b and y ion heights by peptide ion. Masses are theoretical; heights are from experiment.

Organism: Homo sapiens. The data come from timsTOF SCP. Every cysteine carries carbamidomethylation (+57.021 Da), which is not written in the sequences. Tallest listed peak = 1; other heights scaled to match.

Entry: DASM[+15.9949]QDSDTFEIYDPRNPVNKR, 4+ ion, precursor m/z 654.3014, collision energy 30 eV
417.257/0.303 [y3+]
490.791/0.681 [y8++]
516.325/0.259 [y4+]
548.305/0.320 [y9++]
549.197/0.565 [b5+]
629.836/1.000 [y10++]
664.224/0.281 [b6+]
686.378/0.383 [y11++]
750.900/0.521 [y12++]
751.256/0.284 [b7+]
824.434/0.265 [y13++]
866.283/0.246 [b8+]
932.471/0.329 [y15++]
967.331/0.169 [b9+]
1243.442/0.134 [b11+]

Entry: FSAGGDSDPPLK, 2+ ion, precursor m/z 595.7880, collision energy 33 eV
260.197/0.553 [y2+]
357.250/0.526 [y3+]
454.302/1.000 [y4+]
656.361/0.693 [y6+]
771.388/0.597 [y7+]
828.410/0.667 [y8+]
885.431/0.360 [y9+]
956.468/0.482 [y10+]
1043.500/0.474 [y11+]

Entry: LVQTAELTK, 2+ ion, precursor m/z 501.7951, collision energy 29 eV
248.160/0.430 [y2+]
341.218/0.255 [b3+]
361.245/0.297 [y3+]
442.266/0.420 [b4+]
490.287/0.290 [y4+]
561.324/0.220 [y5+]
642.346/0.276 [b6+]
662.372/0.776 [y6+]
790.430/1.000 [y7+]
889.499/0.108 [y8+]

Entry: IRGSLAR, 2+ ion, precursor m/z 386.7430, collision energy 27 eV
270.192/0.313 [b2+]
359.240/0.206 [y3+]
414.246/0.261 [b4+]
446.272/0.329 [y4+]
503.294/1.000 [y5+]
527.330/0.578 [b5+]
598.367/0.723 [b6+]

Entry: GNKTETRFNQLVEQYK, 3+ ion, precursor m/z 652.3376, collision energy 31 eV
284.142/0.140 [y4++]
300.167/0.130 [b3+]
310.176/0.300 [y2+]
333.676/0.127 [y5++]
394.206/0.106 [b7++]
401.214/0.392 [b4+]
438.235/0.151 [y3+]
467.741/0.163 [b8++]
524.762/0.149 [b9++]
530.257/0.171 [b5+]
567.277/0.582 [y4+]
588.791/0.426 [b10++]
631.305/0.098 [b6+]
645.333/0.175 [b11++]
662.854/0.123 [y10++]
666.346/0.399 [y5+]
694.868/0.346 [b12++]
713.378/0.193 [y11++]
759.389/0.262 [b13++]
777.899/0.675 [y12++]
779.430/0.229 [y6+]
787.406/0.130 [b7+]
823.418/0.238 [b14++]
828.423/1.000 [y13++]
892.471/0.384 [y14++]
904.950/0.134 [b15++]
907.488/0.075 [y7+]
934.474/0.060 [b8+]
1021.531/0.156 [y8+]
1048.517/0.033 [b9+]
1176.576/0.058 [b10+]

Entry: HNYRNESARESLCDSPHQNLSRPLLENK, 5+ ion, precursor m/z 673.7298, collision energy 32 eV
261.156/0.960 [y2+]
390.198/0.940 [y3+]
415.172/1.000 [b3+]
503.282/0.812 [y4+]
592.343/0.901 [y10++]
773.428/0.990 [y13++]
866.876/0.574 [b14++]
901.391/0.703 [b7+]
910.392/0.980 [b15++]

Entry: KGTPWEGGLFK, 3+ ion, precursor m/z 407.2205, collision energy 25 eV
287.171/0.816 [b3+]
294.181/0.550 [y2+]
384.224/0.560 [b4+]
407.265/0.716 [y3+]
464.287/0.707 [y4+]
521.308/0.917 [y5+]
546.280/1.000 [y10++]
570.303/0.716 [b5+]
650.351/0.743 [y6+]

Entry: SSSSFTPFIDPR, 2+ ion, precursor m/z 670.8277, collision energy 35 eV
272.172/1.000 [y2+]
349.135/0.523 [b4+]
387.199/0.277 [y3+]
597.251/0.569 [b6+]
744.404/0.687 [y6+]
845.452/0.241 [y7+]
992.520/0.308 [y8+]
1079.552/0.390 [y9+]
1166.584/0.400 [y10+]

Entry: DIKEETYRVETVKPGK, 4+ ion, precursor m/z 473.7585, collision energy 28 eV
301.187/0.958 [y3+]
357.213/0.562 [b3+]
429.282/1.000 [y4+]
486.256/0.355 [b4+]
518.259/0.663 [b8++]
528.350/0.473 [y5+]
588.840/0.769 [y10++]
615.298/0.822 [b5+]
629.398/0.302 [y6+]
682.838/0.609 [b11++]
703.886/0.953 [y12++]
732.372/0.331 [b12++]
768.407/0.444 [y13++]
796.420/0.539 [b13++]
832.454/0.237 [y14++]
879.409/0.320 [b7+]

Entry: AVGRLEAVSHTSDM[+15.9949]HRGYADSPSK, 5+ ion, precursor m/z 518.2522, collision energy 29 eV
234.145/0.366 [y2+]
331.198/0.329 [y3+]
418.230/1.000 [y4+]
490.743/0.481 [y9++]
533.257/0.301 [y5+]
559.273/0.519 [y10++]
604.294/0.241 [y6+]
604.823/0.380 [b12++]
626.362/0.458 [b6+]
632.791/0.477 [y11++]
662.336/0.815 [b13++]
690.304/0.301 [y12++]
697.399/0.292 [b7+]
733.820/0.380 [y13++]
784.344/0.537 [y14++]
796.468/0.329 [b8+]
824.378/0.107 [y8+]
896.389/0.463 [y16++]
980.480/0.264 [y9+]
1020.559/0.394 [b10+]
1121.606/0.361 [b11+]

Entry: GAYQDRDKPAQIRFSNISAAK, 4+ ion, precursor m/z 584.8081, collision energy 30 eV
218.150/0.751 [y2+]
376.219/0.577 [y4+]
497.277/0.751 [y9++]
516.249/0.645 [b9++]
617.849/0.423 [y11++]
653.367/0.893 [y12++]
701.894/0.799 [y13++]
750.389/0.295 [b13++]
934.438/0.550 [b8+]
981.003/1.000 [b17++]

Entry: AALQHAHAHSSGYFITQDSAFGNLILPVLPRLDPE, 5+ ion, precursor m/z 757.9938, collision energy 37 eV
315.166/0.625 [y5++]
384.224/0.276 [b4+]
473.224/0.276 [y4+]
512.757/0.066 [b10++]
518.295/1.000 [y9++]
592.320/0.237 [b6+]
666.316/0.776 [b13++]
726.378/0.421 [y6+]
739.850/0.744 [b14++]
796.392/0.500 [b15++]
800.416/0.125 [b8+]
839.462/0.447 [y7+]
846.916/0.309 [b16++]
937.475/0.421 [b9+]
938.531/0.480 [y8+]
1024.507/0.059 [b10+]
1035.583/0.493 [y9+]
1148.667/0.303 [y10+]
1206.559/0.368 [b23++]

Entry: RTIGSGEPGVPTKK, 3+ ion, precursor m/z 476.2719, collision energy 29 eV
275.208/0.318 [y2+]
363.729/0.697 [y7++]
371.240/0.426 [b3+]
376.255/0.564 [y3+]
428.250/0.615 [y8++]
456.761/0.467 [y9++]
473.308/0.487 [y4+]
515.294/0.333 [b5+]
572.315/1.000 [b6+]
629.398/0.185 [y6+]
701.358/0.539 [b7+]
726.451/0.405 [y7+]
855.432/0.492 [b9+]